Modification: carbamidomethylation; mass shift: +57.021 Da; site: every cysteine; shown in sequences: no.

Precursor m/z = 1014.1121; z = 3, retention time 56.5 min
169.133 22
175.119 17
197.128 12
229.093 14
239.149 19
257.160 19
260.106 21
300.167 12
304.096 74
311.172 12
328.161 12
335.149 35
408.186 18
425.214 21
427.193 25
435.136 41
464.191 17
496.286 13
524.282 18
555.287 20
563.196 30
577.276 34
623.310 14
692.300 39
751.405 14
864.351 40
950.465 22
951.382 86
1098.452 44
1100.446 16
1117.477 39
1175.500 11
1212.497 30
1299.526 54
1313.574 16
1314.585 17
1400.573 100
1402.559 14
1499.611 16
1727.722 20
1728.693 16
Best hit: DGMMQKPGSNAPVGGNVTSNFSGDDLECR
Match confidence: almost certain
Competing matches: none close
Error: +0.8 ppm
Bonds covered: 16 of 28
Species: Homo sapiens
Observed mass: 3039.314 Da
Residues the ladder does not order: D1-M3, K6-A11, P12-V13, G14-V17, G23-D24
Marked peaks: [(1400.57, "y12+"), (951.38, "y8+"), (304.10, "b3+"), (1299.53, "y11+"), (1098.45, "y9+"), (435.14, "b4+"), (864.35, "y7+"), (692.30, "y5+"), (1117.48, "b11+"), (335.15, "y2+"), (577.28, "y4+"), (563.20, "b5+"), (1212.50, "y10+"), (427.19, "internal PGSNA"), (169.13, "internal PV-CO"), (260.11, "internal MQ"), (425.21, "internal PVGGN"), (1727.72, "y16+"), (257.16, "internal QK"), (524.28, "internal PVGGNV"), (464.19, "y3+"), (175.12, "y1+"), (1100.45, "b11-NH3+"), (229.09, "internal GGN"), (328.16, "internal VGGN"), (311.17, "internal PVGG"), (197.13, "internal PV")]

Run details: Sample species: Homo sapiens. Recorded for this sample: clinical group: histologically normal; time: adult; material: testis; extract: basic reversed-phase peptide fractionation; method: basic reversed-phase fractionation, LTQ Orbitrap Elite; fraction: 02. Protein digestion was performed with trypsin. Frag. method: HCD.